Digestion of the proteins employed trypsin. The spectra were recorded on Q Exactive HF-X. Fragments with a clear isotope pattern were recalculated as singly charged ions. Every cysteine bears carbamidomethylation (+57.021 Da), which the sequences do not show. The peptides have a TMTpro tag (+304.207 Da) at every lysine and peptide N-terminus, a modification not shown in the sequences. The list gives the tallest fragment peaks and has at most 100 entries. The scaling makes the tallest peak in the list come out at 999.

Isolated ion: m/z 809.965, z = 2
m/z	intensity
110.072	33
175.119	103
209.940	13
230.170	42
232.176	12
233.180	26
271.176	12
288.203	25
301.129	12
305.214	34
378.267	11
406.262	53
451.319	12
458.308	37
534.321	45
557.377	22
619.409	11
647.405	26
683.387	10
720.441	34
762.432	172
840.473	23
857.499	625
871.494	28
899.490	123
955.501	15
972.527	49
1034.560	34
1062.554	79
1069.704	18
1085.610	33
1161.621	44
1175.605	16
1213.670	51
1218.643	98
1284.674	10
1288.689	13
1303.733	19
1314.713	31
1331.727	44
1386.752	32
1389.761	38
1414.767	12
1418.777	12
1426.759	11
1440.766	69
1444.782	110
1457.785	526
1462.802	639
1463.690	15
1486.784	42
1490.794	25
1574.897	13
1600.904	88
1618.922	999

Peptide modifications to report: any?
Nope.

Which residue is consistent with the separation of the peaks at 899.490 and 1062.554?
Subtraction gives 163.064, which matches the residue mass of tyrosine (Y) (163.063).

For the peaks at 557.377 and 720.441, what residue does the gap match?
Spacing 163.064 -> tyrosine (Y), residue mass 163.063.

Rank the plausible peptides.
TQIDHYVGIIR
Confidence: confident

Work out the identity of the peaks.
parent	1618.92
y7	857.50
b4	762.43
b5	899.49
y1	175.12
b8	1218.64
b6	1062.55
b1	406.26
y10	1213.67
y8	972.53
b2	534.32
b7	1161.62
b9	1331.73
y4	458.31
whole tag	305.21
y6	720.44
a6	1034.56
y9	1085.61
imm H	110.07
a5	871.49
b3	647.41
y2	288.20
y7-17	840.47
y5	557.38
a9	1303.73
y8-17	955.50
y2-17	271.18
a1	378.27
a3	619.41

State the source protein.
Reticulon (RTN3, A0A9F5J055), residues 870 to 880.

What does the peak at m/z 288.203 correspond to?
That's y2 at m/z 288.203, in other words the last 2 residues (IR), charge 1+.

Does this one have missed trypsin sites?
Missed sites: 0.